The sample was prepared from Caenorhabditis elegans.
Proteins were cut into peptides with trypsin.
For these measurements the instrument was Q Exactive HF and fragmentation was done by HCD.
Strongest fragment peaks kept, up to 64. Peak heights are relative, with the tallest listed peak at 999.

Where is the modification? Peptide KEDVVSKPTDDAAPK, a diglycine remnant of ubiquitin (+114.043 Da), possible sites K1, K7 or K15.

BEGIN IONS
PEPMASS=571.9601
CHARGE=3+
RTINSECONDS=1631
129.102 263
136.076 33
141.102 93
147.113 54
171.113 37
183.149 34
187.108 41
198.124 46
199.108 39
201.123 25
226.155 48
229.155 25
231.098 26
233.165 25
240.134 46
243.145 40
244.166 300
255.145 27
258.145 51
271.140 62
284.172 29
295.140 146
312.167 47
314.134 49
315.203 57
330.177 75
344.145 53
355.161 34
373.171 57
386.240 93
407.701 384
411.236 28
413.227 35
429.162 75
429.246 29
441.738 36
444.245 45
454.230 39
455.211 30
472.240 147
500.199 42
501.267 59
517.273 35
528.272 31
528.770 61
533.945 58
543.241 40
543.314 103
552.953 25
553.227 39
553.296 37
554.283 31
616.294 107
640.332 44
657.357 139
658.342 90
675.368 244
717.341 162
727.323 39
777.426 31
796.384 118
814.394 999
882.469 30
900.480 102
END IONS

The site is K7: KEDVVSK(gg)PTDDAAPK. ion(s): b4 at 472.240, y9++ at 528.770 and b6 at 658.342 | fits: K7 | does not fit: K1. Modification at K7 explains y2 at 244.166, y8++ at 407.701 and y8 at 814.394; modification at K15 does not.

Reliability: firm, 99%
What each peak is:
129.102  y1-H2O
147.113  y1
171.113  internal PT-CO
187.108  internal VS
199.108  internal PT
226.155  y2-H2O
240.134  b2-H2O
244.166  y2
258.145  b2
312.167  internal SK(gg)-H2O
314.134  internal PTD
315.203  y3
330.177  internal SK(gg)
344.145  internal EDV
355.161  b3-H2O
373.171  b3
386.240  y4
407.701  y8++
411.236  internal VSK(gg)-H2O
429.162  internal PTDD
429.246  internal VSK(gg)
441.738  b7-H2O++
444.245  a4
454.230  b4-H2O
455.211  b4-NH3
472.240  b4
500.199  internal PTDDA
501.267  y5
528.770  y9++
553.296  b5-H2O
554.283  b5-NH3
616.294  y6
640.332  b6-H2O
658.342  b6
717.341  y7
796.384  y8-H2O
814.394  y8
882.469  b7-H2O
900.480  b7